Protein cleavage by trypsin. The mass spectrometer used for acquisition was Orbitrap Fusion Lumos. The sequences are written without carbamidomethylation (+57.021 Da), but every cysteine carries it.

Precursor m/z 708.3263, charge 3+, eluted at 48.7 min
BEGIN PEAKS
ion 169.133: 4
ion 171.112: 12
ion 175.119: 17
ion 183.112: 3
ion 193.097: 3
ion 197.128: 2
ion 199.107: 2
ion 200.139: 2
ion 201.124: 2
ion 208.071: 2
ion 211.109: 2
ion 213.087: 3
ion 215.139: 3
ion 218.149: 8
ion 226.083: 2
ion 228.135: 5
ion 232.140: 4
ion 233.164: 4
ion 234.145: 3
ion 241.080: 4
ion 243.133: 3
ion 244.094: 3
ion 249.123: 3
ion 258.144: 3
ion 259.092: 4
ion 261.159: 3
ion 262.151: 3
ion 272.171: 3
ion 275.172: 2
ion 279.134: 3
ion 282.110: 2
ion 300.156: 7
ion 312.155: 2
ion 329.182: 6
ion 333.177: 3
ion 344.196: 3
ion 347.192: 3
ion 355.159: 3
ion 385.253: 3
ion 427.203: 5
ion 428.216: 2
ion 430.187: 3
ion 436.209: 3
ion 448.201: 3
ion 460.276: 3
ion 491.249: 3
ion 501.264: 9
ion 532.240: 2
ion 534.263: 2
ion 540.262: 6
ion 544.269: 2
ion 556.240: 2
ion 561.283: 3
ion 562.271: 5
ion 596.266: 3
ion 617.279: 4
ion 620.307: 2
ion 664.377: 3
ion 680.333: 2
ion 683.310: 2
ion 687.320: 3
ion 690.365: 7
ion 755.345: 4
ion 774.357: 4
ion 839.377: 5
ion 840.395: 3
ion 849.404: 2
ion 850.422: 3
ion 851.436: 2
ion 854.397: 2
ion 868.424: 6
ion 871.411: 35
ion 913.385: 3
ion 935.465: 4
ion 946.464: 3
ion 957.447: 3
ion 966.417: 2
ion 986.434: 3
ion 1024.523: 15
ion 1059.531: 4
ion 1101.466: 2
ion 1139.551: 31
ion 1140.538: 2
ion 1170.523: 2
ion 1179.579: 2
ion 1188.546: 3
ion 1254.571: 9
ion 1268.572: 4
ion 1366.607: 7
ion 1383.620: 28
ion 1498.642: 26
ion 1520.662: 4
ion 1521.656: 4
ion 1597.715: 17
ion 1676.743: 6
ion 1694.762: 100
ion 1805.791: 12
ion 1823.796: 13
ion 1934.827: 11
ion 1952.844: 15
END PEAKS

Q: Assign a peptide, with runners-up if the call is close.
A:
- GLEEPVDEDDRIAQEHDR | 0.99

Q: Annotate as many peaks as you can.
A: 1694.762: y14 | 1139.551: y9 | 1383.620: y11 | 1498.642: y12 | 175.119: y1 | 1597.715: y13 | 1024.523: y8 | 1952.844: y16 | 1823.796: y15 | 171.112: b2 | 1805.791: y15-H2O | 1934.827: y16-H2O | 1254.571: y10 | 300.156: b3 | 1366.607: y11-NH3 | 1676.743: y14-H2O | 868.424: y7 | 427.203: y3 | 839.377: y14-NH3++ | 259.092: EE internal | 755.345: y6 | 241.080: EE-H2O internal | 169.133: PV-CO internal | 215.139: LE-CO internal | 850.422: y7-H2O | 243.133: LE internal | 683.310: y11-H2O++ | 197.128: PV internal | 556.240: y4 | 312.155: PVD internal

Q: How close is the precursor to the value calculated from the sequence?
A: Referenced to the computed m/z of 708.3260, the error is +0.4 ppm.

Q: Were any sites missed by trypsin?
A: 1; cleavage was missed after R11.